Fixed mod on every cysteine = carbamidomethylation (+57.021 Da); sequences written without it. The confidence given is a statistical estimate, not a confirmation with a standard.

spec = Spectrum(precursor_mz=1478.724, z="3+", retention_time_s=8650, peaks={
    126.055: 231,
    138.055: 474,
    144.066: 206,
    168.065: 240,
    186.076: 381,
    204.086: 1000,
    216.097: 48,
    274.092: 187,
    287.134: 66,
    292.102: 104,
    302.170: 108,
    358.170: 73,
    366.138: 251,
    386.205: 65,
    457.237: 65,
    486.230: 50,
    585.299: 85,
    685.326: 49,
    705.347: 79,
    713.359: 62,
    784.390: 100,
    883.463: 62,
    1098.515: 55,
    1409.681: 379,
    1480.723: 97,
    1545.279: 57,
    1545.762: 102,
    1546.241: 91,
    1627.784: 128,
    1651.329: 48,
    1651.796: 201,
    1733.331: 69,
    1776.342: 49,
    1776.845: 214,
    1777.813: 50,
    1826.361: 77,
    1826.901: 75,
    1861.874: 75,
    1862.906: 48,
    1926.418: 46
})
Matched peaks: 216.097 = int SGA, 287.134 = int SGAA, 386.205 = b5, 457.237 = b6, 585.299 = b7, 705.347 = y11++, 713.359 = b8, 784.390 = b9, 883.463 = b10, 1098.515 = y8, 1409.681 = y11, 1480.723 = y12, 1545.279 = y24++, 1627.784 = y13, 1651.329 = y26++, 1776.342 = y28++
Leading candidate: VSGAAAQQAVSYPDNLTYRDLYYFIFAPTLCYELNFPR [90%]
Mods: only the fixed ones
Elemental formula: C206H297N49O59S
Matched intensity: 25%
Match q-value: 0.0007
Observed mass: 4433.150 Da

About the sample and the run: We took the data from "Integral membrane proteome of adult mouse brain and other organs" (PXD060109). The specimen is from Mus musculus. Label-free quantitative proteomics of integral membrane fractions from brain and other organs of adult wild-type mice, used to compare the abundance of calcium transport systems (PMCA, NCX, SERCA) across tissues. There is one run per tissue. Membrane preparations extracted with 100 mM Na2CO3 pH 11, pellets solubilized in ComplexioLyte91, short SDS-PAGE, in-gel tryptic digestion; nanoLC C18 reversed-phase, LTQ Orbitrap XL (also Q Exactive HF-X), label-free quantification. Recorded for this sample: genotype: wild type; material: intestine; extract: integral membrane fraction (carbonate-extracted); time: adult. Digest: trypsin.